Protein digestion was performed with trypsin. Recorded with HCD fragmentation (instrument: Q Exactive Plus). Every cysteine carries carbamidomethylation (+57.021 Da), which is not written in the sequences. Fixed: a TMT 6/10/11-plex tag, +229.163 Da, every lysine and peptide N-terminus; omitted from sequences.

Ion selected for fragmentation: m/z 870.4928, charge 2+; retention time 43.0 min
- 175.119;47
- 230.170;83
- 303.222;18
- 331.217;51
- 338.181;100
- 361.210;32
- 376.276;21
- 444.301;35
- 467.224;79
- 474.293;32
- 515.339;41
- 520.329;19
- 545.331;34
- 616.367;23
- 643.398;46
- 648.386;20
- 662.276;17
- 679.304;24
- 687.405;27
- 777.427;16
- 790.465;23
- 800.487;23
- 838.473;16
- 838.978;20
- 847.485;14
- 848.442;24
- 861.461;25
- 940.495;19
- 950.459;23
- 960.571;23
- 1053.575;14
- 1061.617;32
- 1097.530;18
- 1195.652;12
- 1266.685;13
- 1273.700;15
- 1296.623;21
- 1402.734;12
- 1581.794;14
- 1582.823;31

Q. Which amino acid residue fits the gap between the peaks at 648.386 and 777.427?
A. The two peaks differ by 129.041; this matches glutamate (E), residue mass 129.043.

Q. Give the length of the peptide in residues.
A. 12 residues in total.

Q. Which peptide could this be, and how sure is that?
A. MLAAALYEQGSK - 0.99

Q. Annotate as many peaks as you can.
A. cleaved tag at 230.17, b1 at 361.21, y1 at 376.28, b2 at 474.29, y3 at 520.33, b3 at 545.33, b4 at 616.37, y4 at 648.39, b5 at 687.41, y5 at 777.43, b6 at 800.49, y6 at 940.50, y7 at 1053.58, y9 at 1195.65, y10 at 1266.69
Another precursor seems to contribute: TLAQFGLTPDEYR/2 at m/z 870.46, with y1 at 175.12, y2 at 338.18, b2 at 444.30, y3 at 467.22, b3 at 515.34, b4 at 643.40, y5 at 679.30, b5 at 790.47, b6 at 847.49, y8 at 950.46, b7 at 960.57, b8 at 1061.62, y9 at 1097.53, b10 at 1273.70, y11 at 1296.62, b11 at 1402.73